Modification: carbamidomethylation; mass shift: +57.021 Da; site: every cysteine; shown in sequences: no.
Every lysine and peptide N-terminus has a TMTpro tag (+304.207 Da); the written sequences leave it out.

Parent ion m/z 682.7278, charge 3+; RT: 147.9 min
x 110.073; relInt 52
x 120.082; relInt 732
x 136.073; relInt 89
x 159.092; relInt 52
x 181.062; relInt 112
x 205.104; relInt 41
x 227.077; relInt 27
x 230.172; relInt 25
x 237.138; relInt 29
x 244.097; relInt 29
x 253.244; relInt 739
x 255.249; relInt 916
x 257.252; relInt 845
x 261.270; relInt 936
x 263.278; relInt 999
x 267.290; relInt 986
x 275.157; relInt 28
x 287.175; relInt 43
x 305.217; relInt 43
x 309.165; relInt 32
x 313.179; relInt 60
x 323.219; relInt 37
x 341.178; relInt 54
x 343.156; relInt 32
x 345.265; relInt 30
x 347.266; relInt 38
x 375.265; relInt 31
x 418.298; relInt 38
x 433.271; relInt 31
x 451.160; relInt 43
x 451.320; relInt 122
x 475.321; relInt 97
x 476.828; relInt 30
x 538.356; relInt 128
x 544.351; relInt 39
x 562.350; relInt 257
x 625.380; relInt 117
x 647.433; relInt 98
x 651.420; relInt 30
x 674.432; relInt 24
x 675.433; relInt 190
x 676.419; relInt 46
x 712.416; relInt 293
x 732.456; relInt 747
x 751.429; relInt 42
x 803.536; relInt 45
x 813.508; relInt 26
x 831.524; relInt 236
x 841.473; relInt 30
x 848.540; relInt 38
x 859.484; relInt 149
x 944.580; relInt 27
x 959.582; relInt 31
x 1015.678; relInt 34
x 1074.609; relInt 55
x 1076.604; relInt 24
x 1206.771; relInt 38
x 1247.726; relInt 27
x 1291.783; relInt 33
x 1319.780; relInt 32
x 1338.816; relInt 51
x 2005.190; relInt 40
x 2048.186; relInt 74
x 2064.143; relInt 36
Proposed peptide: LGSLGVQDLFSSSK (0.99)
Error: -1.9 ppm
Explained intensity: 31%
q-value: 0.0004
Protein match: Leukocyte elastase inhibitor (Serpinb1, G3GWX6)
Position in protein: 288-301
Protein's organism: Cricetulus griseus
Labelled peaks: y1+ = 451.320, y2+ = 538.356, y3+ = 625.380, y4+ = 712.416, y5+ = 859.484, b1+ = 418.298, b2+ = 475.321, b3+ = 562.350, b4+ = 675.433, b5+ = 732.456, b6+ = 831.524, b7+ = 959.582, b8+ = 1074.609, y5-H2O+ = 841.473, b6-H2O+ = 813.508, imm(F) = 120.082

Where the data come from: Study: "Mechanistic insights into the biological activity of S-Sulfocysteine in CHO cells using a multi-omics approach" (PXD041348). Material from Cricetulus griseus was analysed. Conditions of this sample: run type: fraction series; strain: CHO-K1 GS; material: cells; extract: tryptic peptides, high pH reversed-phase fraction; fraction: fraction 4. The peptides result from digestion with trypsin. Measured on timsTOF Pro.